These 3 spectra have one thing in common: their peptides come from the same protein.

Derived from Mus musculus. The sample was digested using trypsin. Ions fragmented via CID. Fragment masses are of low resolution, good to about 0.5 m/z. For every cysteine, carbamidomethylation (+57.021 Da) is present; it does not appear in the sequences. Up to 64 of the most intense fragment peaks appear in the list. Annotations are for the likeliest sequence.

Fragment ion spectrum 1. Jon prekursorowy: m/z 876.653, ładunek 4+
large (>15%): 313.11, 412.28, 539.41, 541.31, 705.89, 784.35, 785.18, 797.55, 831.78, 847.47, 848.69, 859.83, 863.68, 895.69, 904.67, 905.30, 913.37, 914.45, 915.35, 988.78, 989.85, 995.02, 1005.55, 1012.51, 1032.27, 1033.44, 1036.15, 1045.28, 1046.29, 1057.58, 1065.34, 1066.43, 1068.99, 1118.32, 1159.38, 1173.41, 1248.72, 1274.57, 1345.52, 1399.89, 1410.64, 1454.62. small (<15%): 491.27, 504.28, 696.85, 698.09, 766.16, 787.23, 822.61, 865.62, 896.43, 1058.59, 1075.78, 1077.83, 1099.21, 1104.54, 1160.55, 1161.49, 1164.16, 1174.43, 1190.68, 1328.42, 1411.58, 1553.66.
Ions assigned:
313.11	y2+
412.28	y3+
541.31	y4+
784.35	y6+
913.37	y7+
1012.51	y8+
1159.38	y9+
1274.57	y10+
1345.52	y11+
1099.21	y29+++
797.55	b7+
1410.64	b12+
705.89	b12++
847.47	b15++
1173.41	b22++
831.78	b23+++
988.78	b27+++
896.43	y7-NH3+
696.85	b19+++ or b12-H2O++
785.18	y6+ isotope
914.45	y7+ isotope
1160.55	y9+ isotope
1411.58	b12+ isotope
ID: AHCLSEVEHDTMPADLPAIAADFVEDQEVCK(+6)
Probability correct: 0.99

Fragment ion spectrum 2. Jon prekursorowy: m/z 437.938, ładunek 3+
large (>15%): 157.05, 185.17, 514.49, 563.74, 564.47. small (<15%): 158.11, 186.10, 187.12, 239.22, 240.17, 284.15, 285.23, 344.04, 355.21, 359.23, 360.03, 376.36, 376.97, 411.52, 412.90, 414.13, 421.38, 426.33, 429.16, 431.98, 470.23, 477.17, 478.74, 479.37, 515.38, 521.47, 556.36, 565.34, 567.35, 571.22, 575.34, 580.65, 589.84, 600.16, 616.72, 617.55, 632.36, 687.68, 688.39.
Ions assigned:
567.35	y5+
284.15	y5++
564.47	y9++
600.16	y10++
185.17	b2+
157.05	a2+
ID: LAK(+6)K(+6)YEATLEK(+6)
Probability correct: 0.85

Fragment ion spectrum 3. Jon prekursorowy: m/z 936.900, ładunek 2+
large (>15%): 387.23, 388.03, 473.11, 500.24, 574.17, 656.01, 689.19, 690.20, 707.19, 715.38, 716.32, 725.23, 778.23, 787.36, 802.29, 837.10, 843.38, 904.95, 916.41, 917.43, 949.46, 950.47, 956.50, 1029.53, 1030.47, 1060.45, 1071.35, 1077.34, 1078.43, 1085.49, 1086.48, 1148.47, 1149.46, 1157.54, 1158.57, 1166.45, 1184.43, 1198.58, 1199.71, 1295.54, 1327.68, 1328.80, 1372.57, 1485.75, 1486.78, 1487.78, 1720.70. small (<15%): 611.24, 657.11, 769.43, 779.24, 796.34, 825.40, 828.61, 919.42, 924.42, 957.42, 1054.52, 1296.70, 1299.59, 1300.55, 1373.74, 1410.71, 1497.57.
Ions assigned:
473.11	y3+
574.17	y4+
689.19	y5+
802.29	y6+
949.46	y7+
1077.34	y8+
1148.47	y9+
1295.54	y10+
837.10	y13++
725.23	b6+
796.34	b7+
924.42	b8+
1071.35	b9+
1184.43	b10+
1299.59	b11+
1720.70	b14+
1060.45	y8-NH3+
707.19	b6-H2O+
778.23	b7-H2O+
1166.45	b10-H2O+
1372.57	a12+
690.20	y5+ isotope
950.47	y7+ isotope
1078.43	y8+ isotope
1149.46	y9+ isotope
1296.70	y10+ isotope
1300.55	b11+ isotope
ID: TVM(ox)DDFAQFLDTCCK(+6)
Probability correct: 0.99

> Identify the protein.
Albumin (Alb, P07724).

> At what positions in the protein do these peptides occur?
AHCLSEVEHDTMPADLPAIAADFVEDQEVCK (311-341), LAKKYEATLEK (373-383), TVMDDFAQFLDTCCK (570-584).

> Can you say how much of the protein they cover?
Sequence coverage: 57/608 residues, 9%.